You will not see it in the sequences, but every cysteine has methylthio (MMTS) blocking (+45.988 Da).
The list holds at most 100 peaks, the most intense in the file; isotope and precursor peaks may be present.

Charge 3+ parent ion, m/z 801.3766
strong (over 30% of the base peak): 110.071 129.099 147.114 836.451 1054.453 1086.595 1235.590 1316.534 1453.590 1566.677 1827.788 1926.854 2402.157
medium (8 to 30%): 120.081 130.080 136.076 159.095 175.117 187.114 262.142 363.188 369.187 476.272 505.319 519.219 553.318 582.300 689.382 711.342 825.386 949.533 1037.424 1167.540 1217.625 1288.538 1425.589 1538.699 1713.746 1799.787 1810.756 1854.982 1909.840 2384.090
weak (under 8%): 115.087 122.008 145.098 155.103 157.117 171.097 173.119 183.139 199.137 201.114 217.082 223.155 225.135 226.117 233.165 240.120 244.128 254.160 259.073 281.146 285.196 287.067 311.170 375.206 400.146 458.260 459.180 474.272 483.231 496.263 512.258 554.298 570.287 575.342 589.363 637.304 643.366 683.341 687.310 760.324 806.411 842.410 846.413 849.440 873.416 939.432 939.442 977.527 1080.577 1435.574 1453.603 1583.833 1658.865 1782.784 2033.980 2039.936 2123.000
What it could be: {"RPDNVENNDICHLFNVLTDK": 0.99}
Calculated monoisotopic mass: 2401.1155 Da
From protein: Alpha-2-macroglobulin-like protein 1 isoform X1 (A2ML1, A0AAD8CDQ7)
Assigned peaks: 110.071: immonium H, 120.081: immonium F, 147.114: y1, 217.082: int TD, 244.128: y2-H2O, 254.160: b2, 262.142: y2, 363.188: y3, 369.187: b3, 400.146: int ICH, 458.260: y4-H2O, 474.272: int LFNV, 476.272: y4, 483.231: b4, 512.258: int HLFN, 519.219: b9-NH3²⁺, 575.342: y5, 582.300: b5, 689.382: y6, 711.342: b6, 825.386: b7, 836.451: y7, 939.432: b8, 949.533: y8, 1037.424: b9-NH3, 1054.453: b9, 1086.595: y9, 1167.540: b10, 1235.590: y10, 1288.538: a11, 1316.534: b11, 1435.574: b12-H2O, 1453.590: b12, 1566.677: b13, 1713.746: b14, 1799.787: a15, 1810.756: b15-NH3, 1827.788: b15, 1909.840: b16-NH3, 1926.854: b16, 2039.936: b17

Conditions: Sampled organism(s): Acipenser baerii. Conditions of this sample: material: seminal plasma; treatment: LH-RH injection. Proteins were cut into peptides with trypsin. Spectrometer: Orbitrap Exploris 480.